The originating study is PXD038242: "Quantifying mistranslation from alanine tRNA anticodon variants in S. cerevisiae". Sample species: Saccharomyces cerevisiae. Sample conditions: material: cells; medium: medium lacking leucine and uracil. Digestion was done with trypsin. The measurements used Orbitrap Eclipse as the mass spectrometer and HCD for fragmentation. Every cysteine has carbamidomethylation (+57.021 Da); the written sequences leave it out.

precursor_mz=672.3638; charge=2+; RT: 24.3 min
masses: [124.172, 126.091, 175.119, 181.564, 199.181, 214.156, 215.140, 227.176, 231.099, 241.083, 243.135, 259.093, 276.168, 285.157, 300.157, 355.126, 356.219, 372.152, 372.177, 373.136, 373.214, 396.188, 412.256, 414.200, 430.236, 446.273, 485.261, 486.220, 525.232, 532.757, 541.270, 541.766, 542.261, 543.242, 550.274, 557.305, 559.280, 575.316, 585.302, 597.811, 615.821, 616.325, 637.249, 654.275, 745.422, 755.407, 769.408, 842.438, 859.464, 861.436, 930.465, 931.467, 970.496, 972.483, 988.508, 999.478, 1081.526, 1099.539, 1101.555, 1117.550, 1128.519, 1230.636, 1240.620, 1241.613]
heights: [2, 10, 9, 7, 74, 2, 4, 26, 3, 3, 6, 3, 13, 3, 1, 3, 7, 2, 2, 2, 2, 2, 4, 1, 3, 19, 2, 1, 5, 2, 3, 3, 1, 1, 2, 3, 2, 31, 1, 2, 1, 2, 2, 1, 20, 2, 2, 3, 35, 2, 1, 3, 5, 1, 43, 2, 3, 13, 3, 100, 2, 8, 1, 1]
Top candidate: LIEENK(+42.01)EK(+42.01)TR, probability 90%
Modifications: acetylation on K6 and acetylation on K8 | Precursor error: +2.8 ppm | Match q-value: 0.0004 | Species: Saccharomyces cerevisiae | Measured neutral mass: 1342.713 Da
Assigned peaks: 126.091: imm K(ac)-NH3 | 175.119: y1 | 199.181: a2 | 215.140: int(IE-CO) | 227.176: b2 | 231.099: int(EE-CO) | 241.083: int(EE-H2O) | 243.135: int(IE) | 259.093: int(EE) | 276.168: y2 | 285.157: int(NK(+42.01)) | 300.157: int(K(+42.01)E) | 355.126: int(EEN-H2O) | 356.219: b3 | 372.177: int(IEE) | 373.136: int(EEN) | 373.214: y5++ | 396.188: int(ENK(+42.01)-H2O) | 414.200: int(ENK(+42.01)) | 430.236: y6++ | 446.273: y3 | 485.261: b4 | 486.220: int(IEEN) | 543.242: int(EENK(+42.01)) | 550.274: y8-H2O++ | 557.305: y4-H2O | 559.280: y8++ | 575.316: y4 | 585.302: b9++ | 615.821: y9++ | 616.325: y9++ isotope | 745.422: y5 | 769.408: b6 | 842.438: y6-NH3 | 859.464: y6 | 970.496: y7-H2O | 988.508: y7 | 1099.539: y8-H2O | 1117.550: y8 | 1230.636: y9